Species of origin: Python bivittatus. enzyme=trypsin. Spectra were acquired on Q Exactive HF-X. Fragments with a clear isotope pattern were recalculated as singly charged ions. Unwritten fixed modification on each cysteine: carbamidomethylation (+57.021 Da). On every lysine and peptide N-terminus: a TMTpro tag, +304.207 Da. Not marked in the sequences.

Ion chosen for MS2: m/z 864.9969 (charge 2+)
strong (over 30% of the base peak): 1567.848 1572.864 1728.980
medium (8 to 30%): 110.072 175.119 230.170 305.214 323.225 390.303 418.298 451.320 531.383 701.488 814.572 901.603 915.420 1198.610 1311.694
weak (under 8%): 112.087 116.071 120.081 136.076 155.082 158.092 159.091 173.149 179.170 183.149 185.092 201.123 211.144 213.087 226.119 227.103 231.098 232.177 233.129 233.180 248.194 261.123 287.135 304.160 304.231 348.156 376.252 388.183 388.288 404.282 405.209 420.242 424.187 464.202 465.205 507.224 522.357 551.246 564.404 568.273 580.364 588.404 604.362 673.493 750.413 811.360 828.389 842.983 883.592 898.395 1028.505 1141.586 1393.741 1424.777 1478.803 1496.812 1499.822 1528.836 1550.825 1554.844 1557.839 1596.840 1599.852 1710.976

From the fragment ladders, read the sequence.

The neutral mass is 1727.979 Da for the 2+ precursor at m/z 864.9969.

y ladder as read from the C-terminus, with water plus a proton (19.018) as the base:
y1 175.119: +156.101 = R
y2 304.160: +129.041 = E
y3 405.209: +101.049 = T
y4 568.273: +163.064 = Y
y6 828.389: +260.116 = a mass that would fit L/I + M(+15.99), or P + Y
y7 915.420: +87.031 = S
y8 1028.505: +113.085 = L/I
y9 1141.586: +113.081 = L/I
y10 1198.610: +57.024 = G
y11 1311.694: +113.084 = L/I
Last y -> MH+ (whole peptide): 417.29 = L/I with the terminal +304.21

Take a proton (1.007) as the start and read the b series from the N-terminus:
b1 418.298: +417.291 = L/I with the terminal +304.21
b2 531.383: +113.085 = L/I
b3 588.404: +57.021 = G
b4 701.488: +113.084 = L/I
b5 814.572: +113.084 = L/I
b6 901.603: +87.031 = S

Putting the steps together: LLGLLS[gap 260.116]YTER. This is not a full sequence. Each L may be isoleucine.

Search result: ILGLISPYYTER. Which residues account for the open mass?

260.116 = PY (calculated 260.116)
The whole peptide comes to 1727.978 Da, against 1727.979 measured.

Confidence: almost certain, 99%
Ions assigned: 1728.980: prec; 1311.694: y11; 418.298: b1; 175.119: y1; 1198.610: y10; 305.214: cleaved tag; 390.303: a1; 701.488: b4; 531.383: b2; 915.420: y7; 901.603: b6; 814.572: b5; 1028.505: y8; 136.076: immonium Y; 828.389: y6; 588.404: b3; 673.493: a4; 1141.586: y9; 811.360: y6-NH3; 883.592: b6-H2O; 158.092: y1-NH3; 304.160: y2; 898.395: y7-NH3; 551.246: y4-NH3; 112.087: immonium R-NH3; 568.273: y4; 424.187: internal PYY; 405.209: y3; 348.156: internal SPY; 388.183: y3-NH3; 287.135: y2-NH3